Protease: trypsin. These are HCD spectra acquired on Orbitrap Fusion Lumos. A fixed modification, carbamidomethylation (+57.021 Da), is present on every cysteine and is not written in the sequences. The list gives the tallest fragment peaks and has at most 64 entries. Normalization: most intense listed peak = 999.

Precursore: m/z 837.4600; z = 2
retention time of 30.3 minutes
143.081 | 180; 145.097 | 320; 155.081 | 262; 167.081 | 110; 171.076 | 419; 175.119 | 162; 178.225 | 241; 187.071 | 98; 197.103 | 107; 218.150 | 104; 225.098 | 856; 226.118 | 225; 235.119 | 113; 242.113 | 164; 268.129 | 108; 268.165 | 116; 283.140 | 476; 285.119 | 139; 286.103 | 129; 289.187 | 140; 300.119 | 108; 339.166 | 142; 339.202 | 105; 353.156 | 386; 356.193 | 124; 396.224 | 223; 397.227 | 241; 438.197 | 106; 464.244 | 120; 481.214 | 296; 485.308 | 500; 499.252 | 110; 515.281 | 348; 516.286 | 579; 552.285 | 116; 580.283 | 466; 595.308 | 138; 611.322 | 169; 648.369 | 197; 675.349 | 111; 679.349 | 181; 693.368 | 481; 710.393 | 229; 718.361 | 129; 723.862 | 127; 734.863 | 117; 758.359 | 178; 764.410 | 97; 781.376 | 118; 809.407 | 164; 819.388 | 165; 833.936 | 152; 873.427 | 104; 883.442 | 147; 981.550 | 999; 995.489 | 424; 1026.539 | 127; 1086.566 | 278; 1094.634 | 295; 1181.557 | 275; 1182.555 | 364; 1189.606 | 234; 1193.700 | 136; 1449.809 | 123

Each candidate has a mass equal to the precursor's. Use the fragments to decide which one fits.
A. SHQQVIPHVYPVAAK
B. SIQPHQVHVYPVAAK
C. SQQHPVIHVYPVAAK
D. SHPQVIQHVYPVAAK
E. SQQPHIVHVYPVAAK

A, namely SHQQVIPHVYPVAAK. Match counts for b and y ions: 18 for A, 10 for B, 12 for C, 12 for D and 10 for E.

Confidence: confident, 99%
Annotation: 143.081 is int AA, 197.103 is a2, 218.150 is y2, 225.098 is b2, 235.119 is int PH, 268.165 is int PVA, 289.187 is y3, 339.202 is int PVAA, 353.156 is b3, 356.193 is int QQV, 464.244 is b8++, 481.214 is b4, 485.308 is y5, 552.285 is a5, 580.283 is b5, 595.308 is b10++, 648.369 is y6, 693.368 is b6, 764.410 is b14++, 981.550 is y9, 1026.539 is b9, 1094.634 is y10, 1189.606 is b10, 1193.700 is y11, 1449.809 is y13